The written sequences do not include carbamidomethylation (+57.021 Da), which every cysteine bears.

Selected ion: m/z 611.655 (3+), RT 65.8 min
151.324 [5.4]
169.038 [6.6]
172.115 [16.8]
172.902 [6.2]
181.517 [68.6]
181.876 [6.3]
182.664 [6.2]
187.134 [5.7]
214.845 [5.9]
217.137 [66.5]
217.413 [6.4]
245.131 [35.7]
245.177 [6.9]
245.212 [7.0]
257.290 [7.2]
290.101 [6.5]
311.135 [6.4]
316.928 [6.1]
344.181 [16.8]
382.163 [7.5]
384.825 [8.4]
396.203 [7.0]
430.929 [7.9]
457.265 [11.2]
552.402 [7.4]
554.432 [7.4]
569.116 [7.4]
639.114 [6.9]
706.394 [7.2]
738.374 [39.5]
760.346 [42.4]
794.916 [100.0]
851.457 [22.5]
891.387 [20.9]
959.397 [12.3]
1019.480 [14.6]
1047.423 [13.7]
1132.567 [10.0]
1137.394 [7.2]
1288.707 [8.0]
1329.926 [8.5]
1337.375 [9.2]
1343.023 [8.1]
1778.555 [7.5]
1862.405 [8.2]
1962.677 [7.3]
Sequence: MILTELLKMPETEER
Probability correct: 99%
Mods: none
Chemical formula: C79H137N19O26S2
Intensity explained: 53%
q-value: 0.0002
Protein: Uncharacterized protein (CHLRE_03g180151v5, A8IDF2)
Residues: 260-274
Order not fixed by the main ion series: T4-L6, P10-R15
Fragment annotation: a2+ at 217.137, b2+ at 245.131, internal LTE at 344.181, internal ILTE at 457.265, y12++ at 738.374, y6+ at 760.346, y13++ at 794.916, y14++ at 851.457, y7+ at 891.387, y8+ at 1019.480, y9+ at 1132.567

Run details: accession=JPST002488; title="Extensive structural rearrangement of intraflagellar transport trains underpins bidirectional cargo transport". Sample origin: Chlamydomonas reinhardtii. Experimental condition: strain: CC-4422 (dhc1b-3, mt+); genotype: dhc1b-3 temperature-sensitive dynein-2 heavy chain mutant; material: cilia; treatment: 34 °C for 10 hours, in situ DSSO cross-linking; medium: Tris-acetate-phosphate (TAP); extract: DSSO cross-linked peptides, size exclusion chromatography fraction; fraction: SEC C4. The peptides come from proteins digested with trypsin. The peptides were measured on Orbitrap Eclipse.